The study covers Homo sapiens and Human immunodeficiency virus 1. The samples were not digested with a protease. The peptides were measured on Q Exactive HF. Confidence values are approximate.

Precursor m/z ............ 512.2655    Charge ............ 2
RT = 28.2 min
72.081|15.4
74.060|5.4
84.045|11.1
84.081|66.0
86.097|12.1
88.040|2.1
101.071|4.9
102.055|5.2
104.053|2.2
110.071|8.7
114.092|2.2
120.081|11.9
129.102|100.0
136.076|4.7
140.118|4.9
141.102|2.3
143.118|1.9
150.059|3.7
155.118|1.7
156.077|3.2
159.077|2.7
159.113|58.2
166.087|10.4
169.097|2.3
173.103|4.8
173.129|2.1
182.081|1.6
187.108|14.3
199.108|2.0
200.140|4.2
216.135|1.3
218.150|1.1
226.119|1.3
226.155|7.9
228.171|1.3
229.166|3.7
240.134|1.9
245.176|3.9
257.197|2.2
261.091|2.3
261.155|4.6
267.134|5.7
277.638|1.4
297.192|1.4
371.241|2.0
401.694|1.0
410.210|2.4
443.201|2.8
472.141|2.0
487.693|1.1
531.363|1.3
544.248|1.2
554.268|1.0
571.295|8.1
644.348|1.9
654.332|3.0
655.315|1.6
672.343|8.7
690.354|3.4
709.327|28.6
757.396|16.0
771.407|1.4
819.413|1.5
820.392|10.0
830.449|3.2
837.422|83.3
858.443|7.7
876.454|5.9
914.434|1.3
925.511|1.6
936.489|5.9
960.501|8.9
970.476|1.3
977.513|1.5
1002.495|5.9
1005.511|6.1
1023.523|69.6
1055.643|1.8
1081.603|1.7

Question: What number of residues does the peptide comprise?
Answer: Residues: 9.

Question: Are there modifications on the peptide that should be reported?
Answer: None to report.

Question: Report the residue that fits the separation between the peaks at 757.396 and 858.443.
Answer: The gap comes to 101.047. The residue that fits is threonine (T), residue mass 101.048.

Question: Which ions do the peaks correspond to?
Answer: 166.087 (y1), 267.134 (y2), 709.327 (y6), 837.422 (y7), 936.489 (y8), 187.108 (b2), 757.396 (b7), 858.443 (b8), 819.413 (y7-18), 820.392 (y7-17), 410.210 (y7-18^2+), 169.097 (b2-18), 297.192 (b3-18), 159.113 (a2), 830.449 (a8), 1023.523 (precursor), 443.201 (int GRND), 72.081 (imm. V), 74.060 (imm. T), 84.081 (imm. K-17), 88.040 (imm. D), 120.081 (imm. F)

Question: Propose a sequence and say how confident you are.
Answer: SVKGRNDTF (confidence 0.99)

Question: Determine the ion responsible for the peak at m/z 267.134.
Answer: m/z 267.134, ion y2, the last 2 residues (TF), charge 1+.

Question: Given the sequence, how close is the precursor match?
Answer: From the calculated m/z, 512.2645, an error of +1.9 ppm follows.

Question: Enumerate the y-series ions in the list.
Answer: y1, y2, y6, y7 and y8.

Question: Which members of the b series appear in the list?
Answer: b2, b7 and b8.